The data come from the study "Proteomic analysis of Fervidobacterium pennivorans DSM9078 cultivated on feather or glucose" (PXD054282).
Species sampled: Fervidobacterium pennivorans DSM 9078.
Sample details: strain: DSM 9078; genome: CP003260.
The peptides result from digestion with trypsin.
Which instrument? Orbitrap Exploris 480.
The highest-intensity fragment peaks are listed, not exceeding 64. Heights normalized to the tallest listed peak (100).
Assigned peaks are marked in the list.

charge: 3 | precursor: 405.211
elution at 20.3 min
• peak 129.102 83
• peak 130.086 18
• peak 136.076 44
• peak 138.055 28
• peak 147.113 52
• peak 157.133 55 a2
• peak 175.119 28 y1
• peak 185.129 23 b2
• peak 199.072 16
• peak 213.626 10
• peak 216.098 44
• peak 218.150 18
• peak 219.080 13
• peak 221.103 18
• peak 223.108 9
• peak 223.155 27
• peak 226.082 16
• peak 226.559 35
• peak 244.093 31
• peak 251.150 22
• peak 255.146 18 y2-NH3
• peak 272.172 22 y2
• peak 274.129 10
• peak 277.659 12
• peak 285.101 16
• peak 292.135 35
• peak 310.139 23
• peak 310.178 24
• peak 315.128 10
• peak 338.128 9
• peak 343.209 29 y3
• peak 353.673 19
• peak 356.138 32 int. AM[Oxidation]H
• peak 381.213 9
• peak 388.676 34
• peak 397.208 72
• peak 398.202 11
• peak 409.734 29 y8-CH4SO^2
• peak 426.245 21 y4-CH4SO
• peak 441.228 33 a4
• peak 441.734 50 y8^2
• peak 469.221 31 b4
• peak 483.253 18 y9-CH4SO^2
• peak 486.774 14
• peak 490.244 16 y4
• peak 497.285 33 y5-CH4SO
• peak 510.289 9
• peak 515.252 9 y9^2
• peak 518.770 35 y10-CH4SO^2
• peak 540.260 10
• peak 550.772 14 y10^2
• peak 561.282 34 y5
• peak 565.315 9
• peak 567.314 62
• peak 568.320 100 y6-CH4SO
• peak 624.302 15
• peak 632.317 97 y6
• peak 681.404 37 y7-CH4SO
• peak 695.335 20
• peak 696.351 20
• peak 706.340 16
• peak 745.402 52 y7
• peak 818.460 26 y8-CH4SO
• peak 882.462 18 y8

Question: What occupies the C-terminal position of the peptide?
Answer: Residue: arginine (R).

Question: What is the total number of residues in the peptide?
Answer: Residue count: 11.

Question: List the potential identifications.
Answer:
1) IAM[Oxidation]HIAAM[Oxidation]APR 99%

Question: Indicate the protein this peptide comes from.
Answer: Elongation factor Ts (tsf, H9UB54), residues 97 to 107.